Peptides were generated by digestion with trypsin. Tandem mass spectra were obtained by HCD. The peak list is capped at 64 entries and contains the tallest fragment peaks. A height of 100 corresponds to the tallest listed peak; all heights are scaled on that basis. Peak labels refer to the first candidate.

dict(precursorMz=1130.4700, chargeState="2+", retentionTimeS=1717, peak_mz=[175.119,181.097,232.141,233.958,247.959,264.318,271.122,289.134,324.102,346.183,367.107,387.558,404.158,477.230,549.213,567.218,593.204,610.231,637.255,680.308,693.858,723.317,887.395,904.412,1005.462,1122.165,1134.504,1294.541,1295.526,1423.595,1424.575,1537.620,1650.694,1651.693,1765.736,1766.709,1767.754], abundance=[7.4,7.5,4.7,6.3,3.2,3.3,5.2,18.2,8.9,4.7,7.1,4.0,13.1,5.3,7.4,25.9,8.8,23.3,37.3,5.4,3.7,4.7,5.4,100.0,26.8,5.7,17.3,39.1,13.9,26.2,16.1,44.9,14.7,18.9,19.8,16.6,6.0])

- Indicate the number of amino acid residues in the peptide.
  Residue count: 18.

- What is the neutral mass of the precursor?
  M = (m/z − 1.00728) × 2 = 2258.925 Da.

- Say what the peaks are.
  175.119 y1 +R | 232.141 y2 +G | 346.183 y3 +N | 477.230 y4 +M | 637.255 y5 +C(cam) | 904.412 y8 +PGI | 1005.462 y9 +T | 1134.504 y10 +E | 1294.541 y11 +C(cam) | 1423.595 y12 +E | 1537.620 y13 +N | 1650.694 y14 +I | 1765.736 y15 +D | 367.107 b2 +(carb)-YC(cam) | 610.231 b4 +KD | 723.317 b5 +I | 887.395 y8-NH3 | 593.204 b4-NH3 | 1766.709 b14-NH3 | 289.134 C(cam)K internal | 404.158 C(cam)KD internal | 1651.693 y14 M+1

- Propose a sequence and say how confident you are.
    (carb)-YC(cam)KDINEC(cam)ETPGIC(cam)MNGR (99%)